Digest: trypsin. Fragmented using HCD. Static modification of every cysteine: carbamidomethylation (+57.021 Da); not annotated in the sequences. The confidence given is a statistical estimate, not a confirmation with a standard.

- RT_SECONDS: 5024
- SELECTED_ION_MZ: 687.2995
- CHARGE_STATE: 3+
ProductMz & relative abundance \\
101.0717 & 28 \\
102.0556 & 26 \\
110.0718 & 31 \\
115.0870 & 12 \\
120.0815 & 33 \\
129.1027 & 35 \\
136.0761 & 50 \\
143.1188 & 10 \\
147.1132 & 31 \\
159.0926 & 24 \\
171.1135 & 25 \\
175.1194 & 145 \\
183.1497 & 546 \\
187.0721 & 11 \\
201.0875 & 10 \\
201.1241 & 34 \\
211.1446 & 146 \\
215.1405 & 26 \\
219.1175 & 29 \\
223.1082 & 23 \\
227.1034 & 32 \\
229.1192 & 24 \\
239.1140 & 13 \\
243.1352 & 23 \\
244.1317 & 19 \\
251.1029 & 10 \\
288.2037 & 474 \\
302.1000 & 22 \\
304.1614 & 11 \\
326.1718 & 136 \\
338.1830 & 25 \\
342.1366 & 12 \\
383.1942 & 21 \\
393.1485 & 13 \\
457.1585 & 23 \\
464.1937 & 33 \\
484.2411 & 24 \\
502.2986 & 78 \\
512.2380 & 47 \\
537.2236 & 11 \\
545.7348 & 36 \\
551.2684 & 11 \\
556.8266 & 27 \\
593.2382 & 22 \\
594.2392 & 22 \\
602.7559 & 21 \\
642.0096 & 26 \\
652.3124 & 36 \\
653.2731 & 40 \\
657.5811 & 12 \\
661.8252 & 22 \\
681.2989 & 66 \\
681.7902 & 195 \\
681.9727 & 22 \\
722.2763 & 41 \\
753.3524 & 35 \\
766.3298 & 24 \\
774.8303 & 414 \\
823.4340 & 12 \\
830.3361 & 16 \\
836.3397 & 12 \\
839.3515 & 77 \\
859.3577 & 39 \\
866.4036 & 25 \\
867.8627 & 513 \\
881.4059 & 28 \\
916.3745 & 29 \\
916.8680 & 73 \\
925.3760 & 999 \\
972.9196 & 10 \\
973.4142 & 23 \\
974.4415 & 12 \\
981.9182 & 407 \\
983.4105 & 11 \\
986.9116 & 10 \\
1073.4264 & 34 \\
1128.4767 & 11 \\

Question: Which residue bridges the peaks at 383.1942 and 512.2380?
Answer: The gap amounts to 129.0438; the matching residue is glutamate (E) at residue mass 129.0426.

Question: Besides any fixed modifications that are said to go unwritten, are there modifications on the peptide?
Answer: No, nothing to report.

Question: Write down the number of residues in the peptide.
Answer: Number of residues: 17.

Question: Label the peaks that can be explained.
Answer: imm(E) at 102.0556, imm(W) at 159.0926, y1 at 175.1194, a2 at 183.1497, internal GE at 187.0721, internal LD-CO at 201.1241, b2 at 211.1446, internal LD at 229.1192, internal DGE at 302.1000, y2 at 304.1614, b3 at 326.1718, b4 at 383.1942, y3 at 464.1937, a5 at 484.2411, b5 at 512.2380, y8-NH3 2+ at 537.2236, y8 2+ at 545.7348, y4 at 593.2382, y9-NH3 2+ at 594.2392, y9 2+ at 602.7559, y10 2+ at 653.2731, precursor-H2O 3+ at 681.2989, y11 2+ at 681.7902, y5 at 722.2763, y12 2+ at 774.8303, y13 2+ at 839.3515, y14 2+ at 867.8627, y15-H2O 2+ at 916.3745, y15-NH3 2+ at 916.8680, y15 2+ at 925.3760, y16-H2O 2+ at 972.9196, y16-NH3 2+ at 973.4142, y16 2+ at 981.9182, y8-NH3 at 1073.4264

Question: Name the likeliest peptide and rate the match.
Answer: PLDGEWGTNPRDEECER
Confidence: 0.99
Other possibilities: none

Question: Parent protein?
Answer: PH-interacting protein (PHIP, Q8WWQ0), residues 1151 to 1167.